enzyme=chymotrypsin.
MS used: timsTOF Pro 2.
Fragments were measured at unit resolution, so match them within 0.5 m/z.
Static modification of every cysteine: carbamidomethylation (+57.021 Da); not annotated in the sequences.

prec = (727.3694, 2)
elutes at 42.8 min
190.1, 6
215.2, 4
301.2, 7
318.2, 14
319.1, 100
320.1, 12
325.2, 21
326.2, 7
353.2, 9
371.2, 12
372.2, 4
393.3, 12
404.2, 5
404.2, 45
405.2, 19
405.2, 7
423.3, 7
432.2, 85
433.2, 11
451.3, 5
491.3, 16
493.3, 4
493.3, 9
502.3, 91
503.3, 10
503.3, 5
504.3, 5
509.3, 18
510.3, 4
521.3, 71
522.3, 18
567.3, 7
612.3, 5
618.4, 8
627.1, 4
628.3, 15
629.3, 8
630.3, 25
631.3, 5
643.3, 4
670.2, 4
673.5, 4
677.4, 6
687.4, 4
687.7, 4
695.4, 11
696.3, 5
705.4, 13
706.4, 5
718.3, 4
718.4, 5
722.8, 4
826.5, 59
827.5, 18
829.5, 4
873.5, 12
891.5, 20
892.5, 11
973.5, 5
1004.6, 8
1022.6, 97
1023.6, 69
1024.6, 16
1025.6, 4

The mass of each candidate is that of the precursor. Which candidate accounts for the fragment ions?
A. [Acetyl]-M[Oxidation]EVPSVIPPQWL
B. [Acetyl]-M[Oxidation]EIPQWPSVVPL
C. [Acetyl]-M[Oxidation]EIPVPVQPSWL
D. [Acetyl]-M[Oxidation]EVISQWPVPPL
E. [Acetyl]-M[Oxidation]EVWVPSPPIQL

Select C ([Acetyl]-M[Oxidation]EIPVPVQPSWL). Count the b and y ions that match: 3 for A, 4 for B, 10 for C, 5 for D and 3 for E.

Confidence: 99%
Fragment assignments: {"b1": 190.1, "y2": 318.2, "b2": 319.1, "a3": 404.2, "y3": 405.2, "b3": 432.2, "b3 isotope": 433.2, "y4": 502.3, "y4 isotope": 503.3, "y5-H2O": 612.3, "b5": 628.3, "b5 isotope": 629.3, "y5": 630.3, "y5 isotope": 631.3, "precursor-H2O++": 718.4, "y7": 826.5, "y7 isotope": 827.5, "y9-H2O": 1004.6, "y9": 1022.6, "y9 isotope": 1023.6}